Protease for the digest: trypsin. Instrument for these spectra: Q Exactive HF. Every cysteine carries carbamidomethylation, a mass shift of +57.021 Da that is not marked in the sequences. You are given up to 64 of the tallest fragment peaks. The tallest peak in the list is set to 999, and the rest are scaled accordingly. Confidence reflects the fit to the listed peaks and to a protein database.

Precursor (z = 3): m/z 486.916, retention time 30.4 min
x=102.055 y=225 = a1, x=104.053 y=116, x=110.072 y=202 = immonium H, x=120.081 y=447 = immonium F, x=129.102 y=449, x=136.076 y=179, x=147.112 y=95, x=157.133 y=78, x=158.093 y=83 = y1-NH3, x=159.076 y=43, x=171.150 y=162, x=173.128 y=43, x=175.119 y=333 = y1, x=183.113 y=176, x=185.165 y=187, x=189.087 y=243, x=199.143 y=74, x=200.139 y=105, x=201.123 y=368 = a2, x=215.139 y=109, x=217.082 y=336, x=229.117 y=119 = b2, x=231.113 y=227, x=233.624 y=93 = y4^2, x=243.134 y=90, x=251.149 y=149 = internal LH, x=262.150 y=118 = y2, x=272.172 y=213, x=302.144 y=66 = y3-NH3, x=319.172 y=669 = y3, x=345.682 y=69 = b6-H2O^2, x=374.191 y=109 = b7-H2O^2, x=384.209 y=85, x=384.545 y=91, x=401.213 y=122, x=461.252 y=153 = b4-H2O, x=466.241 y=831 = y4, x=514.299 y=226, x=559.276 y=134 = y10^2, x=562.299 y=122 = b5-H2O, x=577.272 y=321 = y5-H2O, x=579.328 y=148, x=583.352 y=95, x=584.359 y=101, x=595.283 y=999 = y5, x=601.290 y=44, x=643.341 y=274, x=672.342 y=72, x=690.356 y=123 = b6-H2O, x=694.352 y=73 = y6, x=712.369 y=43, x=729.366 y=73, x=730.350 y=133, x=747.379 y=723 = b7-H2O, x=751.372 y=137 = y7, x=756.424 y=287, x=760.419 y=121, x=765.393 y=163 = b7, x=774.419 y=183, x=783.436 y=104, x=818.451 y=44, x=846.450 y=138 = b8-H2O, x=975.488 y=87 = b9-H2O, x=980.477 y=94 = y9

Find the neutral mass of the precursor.
Take the m/z, subtract 1.00728, multiply what remains by 3, and you get 1457.726 Da.

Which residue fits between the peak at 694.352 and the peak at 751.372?
Observed difference: 57.020. Matching residue: glycine (G). Residue mass: 57.021.

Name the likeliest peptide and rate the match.
EVLHTQGVEFGSR
Match confidence: 99%

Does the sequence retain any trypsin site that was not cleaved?
Zero missed sites.

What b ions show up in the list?
b2 and b7.

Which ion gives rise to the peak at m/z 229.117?
Peak at m/z 229.117, assigned b2: the first 2 residues (EV), charge 1+.

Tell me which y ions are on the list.
y1, y2, y3, y4, y5, y6, y7, y9 and y10.